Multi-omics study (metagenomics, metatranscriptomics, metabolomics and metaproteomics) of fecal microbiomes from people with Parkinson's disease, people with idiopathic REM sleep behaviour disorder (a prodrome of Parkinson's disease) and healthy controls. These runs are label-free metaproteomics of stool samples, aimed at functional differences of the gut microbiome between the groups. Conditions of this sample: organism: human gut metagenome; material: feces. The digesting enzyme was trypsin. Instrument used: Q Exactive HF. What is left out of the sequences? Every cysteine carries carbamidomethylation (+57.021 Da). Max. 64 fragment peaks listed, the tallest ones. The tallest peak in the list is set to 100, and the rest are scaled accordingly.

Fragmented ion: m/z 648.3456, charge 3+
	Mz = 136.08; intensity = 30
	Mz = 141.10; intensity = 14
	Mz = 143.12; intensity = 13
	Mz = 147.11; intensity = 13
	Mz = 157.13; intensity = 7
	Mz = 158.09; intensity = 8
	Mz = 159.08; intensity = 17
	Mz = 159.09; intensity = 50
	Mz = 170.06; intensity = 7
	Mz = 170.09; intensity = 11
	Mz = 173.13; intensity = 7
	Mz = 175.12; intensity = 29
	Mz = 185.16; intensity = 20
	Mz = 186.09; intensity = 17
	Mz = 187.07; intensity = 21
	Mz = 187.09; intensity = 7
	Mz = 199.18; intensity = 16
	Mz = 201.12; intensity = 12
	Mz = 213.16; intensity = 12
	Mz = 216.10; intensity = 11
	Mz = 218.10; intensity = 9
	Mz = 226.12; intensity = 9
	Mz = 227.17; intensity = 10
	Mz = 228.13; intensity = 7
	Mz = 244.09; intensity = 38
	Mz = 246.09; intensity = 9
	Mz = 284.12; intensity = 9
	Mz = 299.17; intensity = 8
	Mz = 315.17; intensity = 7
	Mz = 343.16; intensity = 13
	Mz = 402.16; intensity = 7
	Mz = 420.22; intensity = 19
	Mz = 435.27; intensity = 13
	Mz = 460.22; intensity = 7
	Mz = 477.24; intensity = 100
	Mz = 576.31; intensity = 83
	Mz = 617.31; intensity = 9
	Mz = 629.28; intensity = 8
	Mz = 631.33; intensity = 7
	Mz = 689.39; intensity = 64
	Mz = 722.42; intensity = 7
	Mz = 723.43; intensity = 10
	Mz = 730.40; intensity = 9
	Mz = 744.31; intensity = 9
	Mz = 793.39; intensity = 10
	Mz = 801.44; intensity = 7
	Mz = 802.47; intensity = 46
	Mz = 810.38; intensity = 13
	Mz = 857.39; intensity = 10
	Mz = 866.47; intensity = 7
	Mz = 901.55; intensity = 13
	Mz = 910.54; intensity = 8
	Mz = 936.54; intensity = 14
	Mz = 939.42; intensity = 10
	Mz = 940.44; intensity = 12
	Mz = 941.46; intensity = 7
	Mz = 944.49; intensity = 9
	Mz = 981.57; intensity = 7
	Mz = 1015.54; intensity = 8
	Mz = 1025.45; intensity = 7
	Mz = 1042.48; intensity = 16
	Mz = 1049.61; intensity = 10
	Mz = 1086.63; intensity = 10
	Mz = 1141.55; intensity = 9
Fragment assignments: 175.12 y1, 420.22 y4, 477.24 y5, 576.31 y6, 689.39 y7, 802.47 y8, 901.55 y9, 1086.63 y11, 187.07 b2, 244.09 b3, 343.16 b4, 744.31 b8, 857.39 b9, 1042.48 b11, 1141.55 b12, 158.09 y1-NH3, 460.22 y5-NH3, 1025.45 b11-NH3, 159.08 a2, 216.10 a3, 315.17 a4, 173.13 int. VT-CO, 185.16 int. VL-CO, 186.09 int. NA, 199.18 int. LL-CO, 201.12 int. VT, 213.16 int. VL, 227.17 int. LL, 228.13 int. QV, 299.17 int. LGQ, 402.16 int. TNAD
Likeliest peptide: DAGVTNADLGQVLLVGGSTR, high
Theoretical neutral mass: 1942.0120 Da
Share of listed intensity explained: 64%
Backbone bonds with an ion: 12 of 19
Neutral mass: 1942.015 Da